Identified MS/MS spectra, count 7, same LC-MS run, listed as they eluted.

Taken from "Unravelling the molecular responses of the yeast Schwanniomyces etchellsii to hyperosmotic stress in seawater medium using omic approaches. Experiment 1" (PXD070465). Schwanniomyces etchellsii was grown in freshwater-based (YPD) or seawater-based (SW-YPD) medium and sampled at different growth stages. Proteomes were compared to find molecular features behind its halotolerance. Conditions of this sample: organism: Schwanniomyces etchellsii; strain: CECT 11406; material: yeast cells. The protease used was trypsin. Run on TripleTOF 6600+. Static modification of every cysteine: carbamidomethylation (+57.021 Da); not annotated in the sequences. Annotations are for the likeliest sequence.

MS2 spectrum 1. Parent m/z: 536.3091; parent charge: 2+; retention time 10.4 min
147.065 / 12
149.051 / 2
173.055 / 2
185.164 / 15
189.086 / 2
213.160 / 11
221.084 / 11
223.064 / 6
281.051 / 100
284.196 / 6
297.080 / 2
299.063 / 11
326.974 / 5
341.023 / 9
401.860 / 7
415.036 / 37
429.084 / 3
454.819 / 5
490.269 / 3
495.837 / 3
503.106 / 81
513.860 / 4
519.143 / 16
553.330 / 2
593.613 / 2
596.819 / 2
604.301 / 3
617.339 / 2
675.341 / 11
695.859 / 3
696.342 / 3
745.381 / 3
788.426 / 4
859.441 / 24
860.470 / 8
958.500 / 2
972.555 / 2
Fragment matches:
mz,ion
185.164,a2
213.160,b2
675.341,y6
284.196,b3
788.426,y7
604.301,y5
490.269,y4
972.555,y9
Peptide call: VLALANNTQK
Certainty: 0.90
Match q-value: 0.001
Neutral mass: 1070.604 Da

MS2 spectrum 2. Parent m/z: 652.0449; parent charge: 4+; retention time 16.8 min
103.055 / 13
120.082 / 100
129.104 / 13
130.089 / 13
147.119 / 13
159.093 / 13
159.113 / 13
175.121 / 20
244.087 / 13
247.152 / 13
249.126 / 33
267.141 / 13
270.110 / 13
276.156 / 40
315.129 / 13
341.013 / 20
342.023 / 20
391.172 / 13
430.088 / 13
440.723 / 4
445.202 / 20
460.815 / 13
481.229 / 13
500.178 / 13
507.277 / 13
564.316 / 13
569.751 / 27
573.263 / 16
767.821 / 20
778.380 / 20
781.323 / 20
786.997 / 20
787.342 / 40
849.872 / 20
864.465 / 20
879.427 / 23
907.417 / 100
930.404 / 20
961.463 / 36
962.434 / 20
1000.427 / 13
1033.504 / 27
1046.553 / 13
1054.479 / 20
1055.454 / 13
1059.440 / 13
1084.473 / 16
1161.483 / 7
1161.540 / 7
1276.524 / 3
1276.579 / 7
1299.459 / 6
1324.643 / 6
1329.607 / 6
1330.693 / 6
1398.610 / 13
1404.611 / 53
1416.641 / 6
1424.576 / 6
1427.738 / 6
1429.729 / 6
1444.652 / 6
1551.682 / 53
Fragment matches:
mz,ion
120.082,imm. F
907.417,b8
1404.611,y12
1551.682,y13
276.156,y2
961.463,y8
879.427,a8
445.202,b8-H2O++
767.821,y13-NH3++
778.380,b7
786.997,y20+++
849.872,y14++
1054.479,b9
315.129,internal ENA
481.229,y8++
1161.540,y10
1444.652,b12
1416.641,a12
Peptide call: VFNKSDSEFFENAEPEKSEDEK
Certainty: 0.90
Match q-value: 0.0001
Neutral mass: 2604.150 Da

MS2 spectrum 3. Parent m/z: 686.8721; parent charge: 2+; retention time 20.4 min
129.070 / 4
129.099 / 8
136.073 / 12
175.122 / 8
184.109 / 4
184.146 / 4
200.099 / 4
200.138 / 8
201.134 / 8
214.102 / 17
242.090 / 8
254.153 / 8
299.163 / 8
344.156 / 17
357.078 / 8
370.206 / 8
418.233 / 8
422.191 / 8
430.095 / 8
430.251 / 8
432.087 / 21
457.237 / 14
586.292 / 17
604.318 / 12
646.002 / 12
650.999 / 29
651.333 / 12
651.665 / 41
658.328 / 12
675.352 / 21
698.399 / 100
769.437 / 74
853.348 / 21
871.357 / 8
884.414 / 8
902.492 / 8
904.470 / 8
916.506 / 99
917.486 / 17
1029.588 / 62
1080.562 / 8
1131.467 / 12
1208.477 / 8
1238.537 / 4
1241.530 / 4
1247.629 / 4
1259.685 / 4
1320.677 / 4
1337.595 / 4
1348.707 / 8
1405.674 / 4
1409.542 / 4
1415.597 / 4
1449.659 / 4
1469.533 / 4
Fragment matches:
mz,ion
698.399,y6
916.506,y8
769.437,y7
1029.588,y9
675.352,b7
344.156,b4
586.292,b6-H2O
457.237,b5
658.328,b7-NH3
604.318,b6
175.122,y1
Peptide call: SAGQLFAPQLQGR
Certainty: 0.90
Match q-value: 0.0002
Neutral mass: 1371.730 Da

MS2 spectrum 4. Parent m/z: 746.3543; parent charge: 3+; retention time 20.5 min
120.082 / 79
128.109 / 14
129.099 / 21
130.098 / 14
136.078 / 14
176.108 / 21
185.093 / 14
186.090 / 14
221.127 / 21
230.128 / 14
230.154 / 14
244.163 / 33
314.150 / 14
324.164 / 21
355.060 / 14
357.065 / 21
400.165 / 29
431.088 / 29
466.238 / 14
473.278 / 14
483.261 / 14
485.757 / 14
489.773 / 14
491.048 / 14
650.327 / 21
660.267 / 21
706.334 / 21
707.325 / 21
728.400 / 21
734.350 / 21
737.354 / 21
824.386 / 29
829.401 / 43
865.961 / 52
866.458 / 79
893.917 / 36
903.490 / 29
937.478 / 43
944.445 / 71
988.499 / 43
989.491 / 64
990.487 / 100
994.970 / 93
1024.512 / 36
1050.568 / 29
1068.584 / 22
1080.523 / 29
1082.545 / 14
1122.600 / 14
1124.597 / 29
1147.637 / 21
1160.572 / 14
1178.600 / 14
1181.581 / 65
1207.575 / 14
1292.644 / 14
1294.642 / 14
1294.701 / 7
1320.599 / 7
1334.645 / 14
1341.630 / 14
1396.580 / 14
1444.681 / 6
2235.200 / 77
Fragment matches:
mz,ion
994.970,y17++
120.082,imm. F
944.445,y16++
1181.581,y10
829.401,y14++
893.917,y15++
244.163,y2
1080.523,y9
221.127,a2
136.078,imm. Y
1294.642,y11
1320.599,b11
Peptide call: FTTTESFEITYTEEGKEPK
Certainty: 0.99
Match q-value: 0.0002
Neutral mass: 2236.041 Da
Looks chimeric with: ILSQIISSPQYSR, charge 2, m/z 746.41; its peaks: y5 650.327, y6 737.354, y7 824.386, y8 937.478

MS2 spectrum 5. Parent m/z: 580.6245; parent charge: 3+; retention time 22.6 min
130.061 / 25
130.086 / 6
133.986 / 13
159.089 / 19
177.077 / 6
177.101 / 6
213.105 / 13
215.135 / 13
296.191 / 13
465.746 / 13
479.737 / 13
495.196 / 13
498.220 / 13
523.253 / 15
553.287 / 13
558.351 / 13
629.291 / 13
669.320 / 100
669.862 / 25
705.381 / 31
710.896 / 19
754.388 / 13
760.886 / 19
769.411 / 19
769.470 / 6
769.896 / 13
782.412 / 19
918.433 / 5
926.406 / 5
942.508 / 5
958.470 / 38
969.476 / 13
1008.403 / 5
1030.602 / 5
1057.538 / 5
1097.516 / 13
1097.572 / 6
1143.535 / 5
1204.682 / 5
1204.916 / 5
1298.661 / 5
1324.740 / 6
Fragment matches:
mz,ion
669.320,y6
958.470,b8
705.381,y12++
669.862,y11++
769.411,y13++
782.412,y7
479.737,b8++
498.220,b5-NH3
754.388,b7-H2O
130.086,y1-NH3
Peptide call: DSQAIKEWISTNGYK
Certainty: 0.90
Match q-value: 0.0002
Neutral mass: 1738.852 Da

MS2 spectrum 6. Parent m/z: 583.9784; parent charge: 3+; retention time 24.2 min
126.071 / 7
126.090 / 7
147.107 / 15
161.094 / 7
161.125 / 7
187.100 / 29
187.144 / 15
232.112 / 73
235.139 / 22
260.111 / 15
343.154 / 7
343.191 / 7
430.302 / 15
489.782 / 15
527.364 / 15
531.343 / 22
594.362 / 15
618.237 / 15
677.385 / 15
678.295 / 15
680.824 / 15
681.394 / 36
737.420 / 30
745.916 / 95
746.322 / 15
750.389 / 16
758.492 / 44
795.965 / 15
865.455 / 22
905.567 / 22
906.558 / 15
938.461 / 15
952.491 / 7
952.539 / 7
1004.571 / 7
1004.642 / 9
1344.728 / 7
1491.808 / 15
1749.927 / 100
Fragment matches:
mz,ion
1749.927,prec
745.916,y13++
232.112,a2
758.492,y7
681.394,y12++
531.343,y5
260.111,b2
430.302,y4
746.322,b6
1344.728,y12-NH3
Peptide call: CVENDKVFNLTLAVK
Certainty: 0.90
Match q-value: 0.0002
Neutral mass: 1748.913 Da

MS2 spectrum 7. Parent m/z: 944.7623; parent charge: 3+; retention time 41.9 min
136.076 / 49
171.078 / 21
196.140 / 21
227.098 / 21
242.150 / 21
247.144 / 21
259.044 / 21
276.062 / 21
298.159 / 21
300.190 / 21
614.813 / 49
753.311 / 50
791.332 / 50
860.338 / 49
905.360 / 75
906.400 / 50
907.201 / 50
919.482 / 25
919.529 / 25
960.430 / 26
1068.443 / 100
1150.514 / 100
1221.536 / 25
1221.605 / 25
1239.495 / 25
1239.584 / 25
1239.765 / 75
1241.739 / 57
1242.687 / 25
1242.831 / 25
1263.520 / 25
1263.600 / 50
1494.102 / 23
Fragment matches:
mz,ion
1068.443,b9
1150.514,y9
905.360,b8
791.332,b7
1263.600,y10
136.076,imm. Y
276.062,b2
Peptide call: CDVLTSDNYFSGPLLDEYFSNFTK
Certainty: 0.90
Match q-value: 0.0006
Neutral mass: 2831.265 Da